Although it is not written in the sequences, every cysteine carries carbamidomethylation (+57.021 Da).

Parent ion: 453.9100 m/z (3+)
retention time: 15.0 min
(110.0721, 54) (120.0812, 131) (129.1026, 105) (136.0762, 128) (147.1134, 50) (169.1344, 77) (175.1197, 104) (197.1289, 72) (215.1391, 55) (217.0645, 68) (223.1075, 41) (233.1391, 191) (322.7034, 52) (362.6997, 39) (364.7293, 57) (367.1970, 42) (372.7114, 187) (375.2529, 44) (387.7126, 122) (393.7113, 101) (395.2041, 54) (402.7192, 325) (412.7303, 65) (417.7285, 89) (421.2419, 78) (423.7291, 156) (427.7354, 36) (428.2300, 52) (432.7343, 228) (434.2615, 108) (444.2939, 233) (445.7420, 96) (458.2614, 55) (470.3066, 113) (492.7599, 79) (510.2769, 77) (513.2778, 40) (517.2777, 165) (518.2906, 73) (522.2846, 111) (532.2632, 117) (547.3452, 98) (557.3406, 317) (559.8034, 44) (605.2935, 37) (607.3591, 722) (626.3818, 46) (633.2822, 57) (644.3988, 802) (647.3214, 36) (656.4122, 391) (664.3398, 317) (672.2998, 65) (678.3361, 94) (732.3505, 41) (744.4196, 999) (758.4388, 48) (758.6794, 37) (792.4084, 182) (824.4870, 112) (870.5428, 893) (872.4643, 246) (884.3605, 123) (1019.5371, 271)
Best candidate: SGPVFQHYAVVR
Est. probability: 99%
Formula: C63H94N18O16; Calculated monoisotopic mass: 1358.7095 Da; Intensity explained: 32%; Bond coverage: 7 of 11; Protein: Microtubule-binding protein, putative (BN1205_001850, B6KHK8); Position in protein: 495-506; Protein's organism: Toxoplasma gondii
Fragment annotation: 110.0721 -> imm. H; 120.0812 -> imm. F; 136.0762 -> imm. Y; 175.1197 -> y(1); 372.7114 -> y(6) 2+; 428.2300 -> y(7)-NH3 2+; 444.2939 -> y(4); 510.2769 -> y(8) 2+; 559.8034 -> y(9) 2+; 607.3591 -> y(5); 744.4196 -> y(6); 872.4643 -> y(7); 1019.5371 -> y(8)

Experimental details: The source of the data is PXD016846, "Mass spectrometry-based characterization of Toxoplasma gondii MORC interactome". The study's record names Toxoplasma gondii RH and Toxoplasma gondii PRU. Recorded for this sample: genotype: HA-Flag-tagged MORC, ku80 knockout; material: parasite cell extract, affinity purified eluate gel band; treatment: anti-FLAG pull-down of MORC. Digested with trypsin.